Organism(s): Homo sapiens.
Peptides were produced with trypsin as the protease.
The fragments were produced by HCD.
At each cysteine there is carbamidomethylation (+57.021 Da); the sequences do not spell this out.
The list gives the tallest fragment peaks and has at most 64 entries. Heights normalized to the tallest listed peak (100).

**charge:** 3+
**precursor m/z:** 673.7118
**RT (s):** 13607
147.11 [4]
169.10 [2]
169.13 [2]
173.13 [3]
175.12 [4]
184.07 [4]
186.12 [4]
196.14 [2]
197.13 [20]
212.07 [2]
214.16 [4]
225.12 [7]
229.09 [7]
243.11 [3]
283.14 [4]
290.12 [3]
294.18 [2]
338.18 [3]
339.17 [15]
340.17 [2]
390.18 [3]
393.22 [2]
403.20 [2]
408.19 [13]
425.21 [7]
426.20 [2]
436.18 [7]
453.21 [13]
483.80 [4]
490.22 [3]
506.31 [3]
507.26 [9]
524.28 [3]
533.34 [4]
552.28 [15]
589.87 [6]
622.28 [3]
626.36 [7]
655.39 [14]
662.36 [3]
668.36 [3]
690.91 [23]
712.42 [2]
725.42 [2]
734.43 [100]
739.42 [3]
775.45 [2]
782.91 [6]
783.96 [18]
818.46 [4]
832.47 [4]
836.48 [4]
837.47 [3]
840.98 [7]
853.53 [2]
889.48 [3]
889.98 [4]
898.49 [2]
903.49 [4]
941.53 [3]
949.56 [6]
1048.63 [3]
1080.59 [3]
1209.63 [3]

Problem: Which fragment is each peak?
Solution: 175.12 = y_1+ +R, 626.36 = y_6+, 483.80 = y_9++ +LAR, 533.34 = y_10++ +V, 589.87 = y_11++ +L, 655.39 = y_12++ +M, 690.91 = y_13++ +A, 734.43 = y_14++ +S, 783.96 = y_15++ +V, 840.98 = y_16++ +N, 225.12 = b_2+ +(-17.03)-QI, 339.17 = b_3+ +N, 453.21 = b_4+ +N, 552.28 = b_5+ +V, 836.48 = y_8-NH3+, 949.56 = y_9-NH3+, 1048.63 = y_10-NH3+, 725.42 = y_14-H2O++, 775.45 = y_15-NH3++, 832.47 = y_16-NH3++, 436.18 = b_4-NH3+, 622.28 = b_6-NH3+, 197.13 = a_2+, 425.21 = a_4+, 524.28 = a_5+, 229.09 = NN internal, 290.12 = SAM internal, 403.20 = SAML internal

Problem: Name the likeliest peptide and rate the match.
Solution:
1) (-17.03)-QINNVSAMLVLARPVTGPR [99%]